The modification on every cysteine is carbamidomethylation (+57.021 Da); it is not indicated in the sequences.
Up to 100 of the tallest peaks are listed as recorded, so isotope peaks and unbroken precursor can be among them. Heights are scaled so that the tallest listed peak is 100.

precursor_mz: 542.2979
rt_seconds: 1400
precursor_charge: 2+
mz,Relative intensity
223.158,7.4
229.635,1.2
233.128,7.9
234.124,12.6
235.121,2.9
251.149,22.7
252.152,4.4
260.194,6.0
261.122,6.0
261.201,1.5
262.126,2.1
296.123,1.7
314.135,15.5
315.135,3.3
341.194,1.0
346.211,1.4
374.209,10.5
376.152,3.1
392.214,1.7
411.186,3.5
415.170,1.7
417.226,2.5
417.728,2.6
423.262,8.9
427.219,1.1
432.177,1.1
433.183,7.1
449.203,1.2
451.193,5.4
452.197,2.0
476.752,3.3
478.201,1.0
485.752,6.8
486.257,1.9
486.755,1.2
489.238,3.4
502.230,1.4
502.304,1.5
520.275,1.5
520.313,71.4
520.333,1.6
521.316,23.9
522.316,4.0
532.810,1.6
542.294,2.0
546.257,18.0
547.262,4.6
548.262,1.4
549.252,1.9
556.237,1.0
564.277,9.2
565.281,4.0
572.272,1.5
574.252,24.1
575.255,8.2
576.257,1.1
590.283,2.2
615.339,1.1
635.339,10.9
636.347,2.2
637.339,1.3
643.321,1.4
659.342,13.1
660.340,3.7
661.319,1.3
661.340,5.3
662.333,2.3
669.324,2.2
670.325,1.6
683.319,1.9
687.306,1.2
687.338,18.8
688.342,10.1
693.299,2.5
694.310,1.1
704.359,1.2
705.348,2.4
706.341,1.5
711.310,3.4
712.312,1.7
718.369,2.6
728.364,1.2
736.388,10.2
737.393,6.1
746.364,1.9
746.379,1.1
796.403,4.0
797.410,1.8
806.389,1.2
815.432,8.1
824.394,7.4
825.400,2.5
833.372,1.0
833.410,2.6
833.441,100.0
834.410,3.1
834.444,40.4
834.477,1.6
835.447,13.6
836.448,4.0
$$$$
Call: LHPTDPYLK 0.99
Elemental formula: C51H78N12O14
Error: +4.8 ppm
Order not shown by the fragments: L8-K9
Fragment matches: a2 (223.158), int(PY-CO) (233.128), b2 (251.149), b2 iso1 (252.152), y2 (260.194), int(PY) (261.122), int(PY) iso1 (262.126), int(PTD-H2O) (296.123), int(PTD) (314.135), int(PYL) (374.209), int(DPY) (376.152), int(PTDP) (411.186), y7^2+ (417.226), y7^2+ iso1 (417.728), y3 (423.262), int(HPTD) (451.193), int(HPTD) iso1 (452.197), y8-H2O^2+ (476.752), y8^2+ (485.752), y8^2+ iso1 (486.257), y8^2+ iso2 (486.755), int(DPYL) (489.238), y4-H2O (502.304), y4 (520.313), y4 iso1 (521.316), y4 iso2 (522.316), p^2+ (542.294), b5 (564.277), b5 iso1 (565.281), int(PTDPY) (574.252), int(PTDPY) iso1 (575.255), int(PTDPY) iso2 (576.257), y5 (635.339), y5 iso1 (636.347), b6-H2O (643.321), int(PTDPYL) (687.338), int(PTDPYL) iso1 (688.342), y6-H2O (718.369), y6 (736.388), y6 iso1 (737.393), a7 (796.403), a7 iso1 (797.410), b7-H2O (806.389), y7-H2O (815.432), b7 (824.394), b7 iso1 (825.400), y7 (833.441), y7 iso1 (834.444), y7 iso2 (835.447), y7 iso3 (836.448)

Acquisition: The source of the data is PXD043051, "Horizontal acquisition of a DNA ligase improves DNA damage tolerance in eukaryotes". The sample was taken from Adineta vaga. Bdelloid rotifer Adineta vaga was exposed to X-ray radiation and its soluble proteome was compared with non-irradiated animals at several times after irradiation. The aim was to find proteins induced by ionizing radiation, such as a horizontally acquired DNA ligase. The peptides result from digestion with trypsin. Measurements were performed with timsTOF Pro as the instrument.